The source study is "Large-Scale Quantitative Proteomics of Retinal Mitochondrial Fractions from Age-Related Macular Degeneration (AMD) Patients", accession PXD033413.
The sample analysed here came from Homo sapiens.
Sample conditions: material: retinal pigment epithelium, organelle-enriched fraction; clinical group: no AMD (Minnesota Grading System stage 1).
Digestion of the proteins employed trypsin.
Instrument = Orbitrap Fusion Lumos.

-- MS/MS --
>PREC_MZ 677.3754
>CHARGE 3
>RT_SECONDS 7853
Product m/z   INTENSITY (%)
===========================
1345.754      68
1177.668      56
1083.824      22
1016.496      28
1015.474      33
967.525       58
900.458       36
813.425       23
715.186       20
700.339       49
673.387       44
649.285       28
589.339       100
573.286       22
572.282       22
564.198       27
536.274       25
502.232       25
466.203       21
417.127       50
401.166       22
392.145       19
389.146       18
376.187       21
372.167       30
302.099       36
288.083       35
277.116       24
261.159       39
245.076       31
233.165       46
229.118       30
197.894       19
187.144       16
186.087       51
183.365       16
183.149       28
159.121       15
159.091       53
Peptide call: GQWVTLPAPLDTINVHLR
Conf.: strong
Elemental formula: C93H148N26O25
Error: -3.2 ppm
Matched intensity: 37%
Bond coverage: 6 of 17
Neutral mass: 2029.104 Da
Termini: one end was not made by the enzyme
Residues the ladder does not order: G1-Q2, V4-T5, P7-A8, P9-L10, D11-R18
Peak identities:
m/z 589.339: y10^2+
m/z 1345.754: y12
m/z 967.525: y8
m/z 1177.668: y10
m/z 159.091: immonium W
m/z 186.087: b2
m/z 673.387: y12^2+
m/z 372.167: b3
m/z 572.282: b5